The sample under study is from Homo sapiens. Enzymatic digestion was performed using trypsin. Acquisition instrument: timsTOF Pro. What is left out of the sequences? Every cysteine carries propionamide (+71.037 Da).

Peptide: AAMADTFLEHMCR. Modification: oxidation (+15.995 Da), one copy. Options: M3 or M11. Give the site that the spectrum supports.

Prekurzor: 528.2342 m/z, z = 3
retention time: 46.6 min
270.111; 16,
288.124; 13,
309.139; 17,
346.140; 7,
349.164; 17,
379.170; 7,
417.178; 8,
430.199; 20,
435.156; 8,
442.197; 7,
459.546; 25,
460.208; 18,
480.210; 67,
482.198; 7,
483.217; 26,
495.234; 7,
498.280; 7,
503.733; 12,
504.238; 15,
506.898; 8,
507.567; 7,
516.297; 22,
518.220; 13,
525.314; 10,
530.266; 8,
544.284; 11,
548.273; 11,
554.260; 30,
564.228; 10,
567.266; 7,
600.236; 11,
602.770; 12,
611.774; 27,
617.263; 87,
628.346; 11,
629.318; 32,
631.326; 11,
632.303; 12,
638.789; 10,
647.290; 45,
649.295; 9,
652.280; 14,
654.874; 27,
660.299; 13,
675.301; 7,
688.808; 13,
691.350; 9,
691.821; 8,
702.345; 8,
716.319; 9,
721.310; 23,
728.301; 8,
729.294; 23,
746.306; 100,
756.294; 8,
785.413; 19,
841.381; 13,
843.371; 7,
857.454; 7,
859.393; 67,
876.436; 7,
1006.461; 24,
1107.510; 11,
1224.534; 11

Fits M3, not M11: y3 at 480.210, y4 at 617.263 and y5 at 746.306. Site assignment: M3 (AAM[+15.9949]ADTFLEHMCR).

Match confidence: firm, 99%
Peak assignments:
mz,ion
309.14,y4(2+)
349.16,y2
430.20,y6(2+)
435.16,int M[+15.9949]ADT
480.21,y3
503.73,y7(2+)
504.24,y7(2+) isotope
506.90,p-CH4SO(3+)
554.26,y8(2+)
600.24,y4-NH3
602.77,y9-H2O(2+)
611.77,y9(2+)
617.26,y4
647.29,y10(2+)
660.30,b7-CH4SO
728.30,y5-H2O
729.29,y5-NH3
746.31,y5
841.38,y6-H2O
859.39,y6
1006.46,y7
1107.51,y8